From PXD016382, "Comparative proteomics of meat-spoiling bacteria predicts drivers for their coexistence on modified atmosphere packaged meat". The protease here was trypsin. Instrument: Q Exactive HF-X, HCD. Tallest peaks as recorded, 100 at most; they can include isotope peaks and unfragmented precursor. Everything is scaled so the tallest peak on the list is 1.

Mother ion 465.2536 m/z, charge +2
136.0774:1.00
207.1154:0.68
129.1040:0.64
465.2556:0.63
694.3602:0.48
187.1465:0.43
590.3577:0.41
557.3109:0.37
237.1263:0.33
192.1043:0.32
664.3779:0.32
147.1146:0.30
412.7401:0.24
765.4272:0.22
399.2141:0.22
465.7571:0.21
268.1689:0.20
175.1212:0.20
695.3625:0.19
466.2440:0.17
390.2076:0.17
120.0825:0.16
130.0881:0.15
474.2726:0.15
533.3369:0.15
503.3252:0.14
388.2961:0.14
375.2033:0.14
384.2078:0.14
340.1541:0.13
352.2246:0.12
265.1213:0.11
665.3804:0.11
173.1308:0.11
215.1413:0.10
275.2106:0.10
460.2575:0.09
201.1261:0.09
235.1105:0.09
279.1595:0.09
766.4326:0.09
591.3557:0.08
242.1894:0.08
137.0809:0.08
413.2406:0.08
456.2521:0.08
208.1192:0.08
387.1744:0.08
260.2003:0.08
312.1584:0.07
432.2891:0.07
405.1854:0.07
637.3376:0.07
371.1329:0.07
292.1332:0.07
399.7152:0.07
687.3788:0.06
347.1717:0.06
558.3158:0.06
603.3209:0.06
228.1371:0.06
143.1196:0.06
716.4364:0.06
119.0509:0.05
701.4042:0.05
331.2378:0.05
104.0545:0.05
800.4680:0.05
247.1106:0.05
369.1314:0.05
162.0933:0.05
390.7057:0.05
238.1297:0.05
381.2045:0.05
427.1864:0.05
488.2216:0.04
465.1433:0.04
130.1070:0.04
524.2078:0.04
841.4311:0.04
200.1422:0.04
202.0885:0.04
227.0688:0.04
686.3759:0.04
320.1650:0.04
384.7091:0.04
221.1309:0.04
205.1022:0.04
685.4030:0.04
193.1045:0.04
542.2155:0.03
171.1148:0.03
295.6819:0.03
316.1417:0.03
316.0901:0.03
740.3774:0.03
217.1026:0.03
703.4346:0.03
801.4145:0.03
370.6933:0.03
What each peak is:
129.10 → y1-H2O
130.09 → y1-NH3
130.11 → y1-H2O M+1
147.11 → y1
227.07 → b2
275.21 → y2
295.68 → y5++
312.16 → a3
340.15 → b3
352.22 → y6++
388.30 → y3
427.19 → b4
456.25 → prec-H2O++
465.26 → prec++
465.76 → prec++ M+1
503.33 → y4
524.21 → b5-H2O
542.22 → b5
590.36 → y5
591.36 → y5 M+1
800.47 → y7-H2O
Ranking: {"(-17.03)-QDLSDLKK": "90%"}
Calculated mass: 928.4866 Da
Intensity explained: 26%
Bonds covered: 6 of 7
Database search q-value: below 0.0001
Residues the ladder does not order: Q1-D2
Likely interfering peptide: SFGYVAER (2+), giving y1 175.12, b2 235.11, b3 292.13, y3 375.20, y4 474.27, y5 637.34, y6 694.36, y7 841.43